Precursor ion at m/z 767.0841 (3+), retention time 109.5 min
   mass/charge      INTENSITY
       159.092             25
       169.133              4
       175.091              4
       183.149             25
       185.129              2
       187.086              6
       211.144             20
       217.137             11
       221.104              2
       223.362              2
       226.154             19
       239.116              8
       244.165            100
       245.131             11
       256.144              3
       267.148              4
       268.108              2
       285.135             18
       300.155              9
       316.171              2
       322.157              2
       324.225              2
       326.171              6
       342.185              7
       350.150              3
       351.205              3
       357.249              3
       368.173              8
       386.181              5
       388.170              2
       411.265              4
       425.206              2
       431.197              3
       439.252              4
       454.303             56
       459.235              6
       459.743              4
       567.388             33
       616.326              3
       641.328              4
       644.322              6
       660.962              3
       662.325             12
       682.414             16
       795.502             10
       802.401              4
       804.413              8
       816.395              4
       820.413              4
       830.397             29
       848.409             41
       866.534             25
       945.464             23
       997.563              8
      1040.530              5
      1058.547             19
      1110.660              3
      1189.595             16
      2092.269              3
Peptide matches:
* FHTIYWPIMLMALDLPLPK, probability 50%
* FHTIYWPIMLMALDIPLPK, probability 50%
I/L variants: identical fragment masses.
Peak annotations under the best match:
159.092: imm W
183.149: internal PI-CO
185.129: internal AL
211.144: internal PI
217.137: internal IM-CO
221.104: internal HT-H2O
226.154: y2-H2O+
239.116: internal HT
244.165: y2+
245.131: internal IM
285.135: b2+
300.155: internal ALD
316.171: internal LMA
322.157: internal YW-CO
326.171: internal DLP
342.185: internal PIM
350.150: internal YW
357.249: y3+
368.173: b3-H2O+
386.181: b3+
431.197: internal MALD
439.252: internal LDLP
454.303: y4+
567.388: y5+
644.322: b5-H2O+
662.325: b5+
682.414: y6+
795.502: y7+
820.413: a6+
830.397: b6-H2O+
848.409: b6+
866.534: y8+
945.464: b7+
997.563: y9+
1040.530: b8-H2O+
1058.547: b8+
1110.660: y10+
1189.595: b9+

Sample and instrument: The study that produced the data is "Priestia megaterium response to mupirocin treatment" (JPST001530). Species: Priestia megaterium NBRC 15308 = ATCC 14581. Conditions of this sample: strain: NBRC 15308 (ATCC 14581). Digestion protease: trypsin. The mass spectrometer used for acquisition was Q Exactive.